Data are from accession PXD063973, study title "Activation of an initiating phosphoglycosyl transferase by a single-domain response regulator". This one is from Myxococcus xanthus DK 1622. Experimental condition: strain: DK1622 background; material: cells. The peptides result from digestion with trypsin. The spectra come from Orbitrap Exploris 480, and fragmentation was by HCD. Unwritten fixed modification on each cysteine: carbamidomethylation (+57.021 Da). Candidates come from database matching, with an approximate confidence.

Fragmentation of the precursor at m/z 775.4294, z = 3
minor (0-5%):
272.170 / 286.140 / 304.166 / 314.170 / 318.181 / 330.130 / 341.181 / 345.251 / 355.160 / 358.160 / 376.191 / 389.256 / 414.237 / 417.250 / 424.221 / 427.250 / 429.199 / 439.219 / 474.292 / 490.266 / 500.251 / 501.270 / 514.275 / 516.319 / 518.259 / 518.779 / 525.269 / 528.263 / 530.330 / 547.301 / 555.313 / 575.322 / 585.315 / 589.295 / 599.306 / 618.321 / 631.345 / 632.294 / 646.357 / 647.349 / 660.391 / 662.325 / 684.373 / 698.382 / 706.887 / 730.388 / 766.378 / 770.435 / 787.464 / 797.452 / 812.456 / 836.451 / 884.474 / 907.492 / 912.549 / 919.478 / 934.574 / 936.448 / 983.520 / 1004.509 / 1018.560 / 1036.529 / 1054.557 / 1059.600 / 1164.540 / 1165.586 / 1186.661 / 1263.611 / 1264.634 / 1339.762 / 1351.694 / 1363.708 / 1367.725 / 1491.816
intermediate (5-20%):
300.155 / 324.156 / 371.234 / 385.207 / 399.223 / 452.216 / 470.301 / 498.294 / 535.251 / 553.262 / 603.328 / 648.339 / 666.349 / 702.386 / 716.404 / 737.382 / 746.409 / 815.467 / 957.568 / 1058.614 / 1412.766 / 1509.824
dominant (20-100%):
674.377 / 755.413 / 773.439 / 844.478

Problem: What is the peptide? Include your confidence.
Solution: LADVVGFIPPEQTLAVAEEVVK
Match confidence: very high
Alternative assignments: none in contention

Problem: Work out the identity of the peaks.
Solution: y3 (345.251), y4 (474.292), y5 (603.328), y6 (674.377), y7 (773.439), y8 (844.478), y9 (957.568), y10 (1058.614), y11 (1186.661), y13 (1412.766), y13^2+ (706.887), y14 (1509.824), y14^2+ (755.413), b3 (300.155), b4 (399.223), b5 (498.294), b6 (555.313), b7 (702.386), b8 (815.467), b13 (1367.725), y5-H2O (585.315), y8-NH3^2+ (414.237), y13-NH3^2+ (698.382), y14-H2O (1491.816), y14-H2O^2+ (746.409), b7-H2O (684.373), b8-H2O (797.452), a5 (470.301), internal-ADV (286.140), internal-VGF (304.166), internal-DVV (314.170), internal-GFI (318.181), internal-PPE (324.156), internal-AEE (330.130), internal-PEQ (355.160), internal-EEV (358.160), internal-ADVV (385.207), internal-VGFI (417.250), internal-VAEE (429.199), internal-PPEQ (452.216), internal-PPEQT (553.262), internal-PPEQTL (666.349)

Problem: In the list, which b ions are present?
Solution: b3, b4, b5, b6, b7, b8 and b13.

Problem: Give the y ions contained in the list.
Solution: y3, y4, y5, y6, y7, y8, y9, y10, y11, y13 and y14.

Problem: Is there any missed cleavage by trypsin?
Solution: Missed cleavages: none.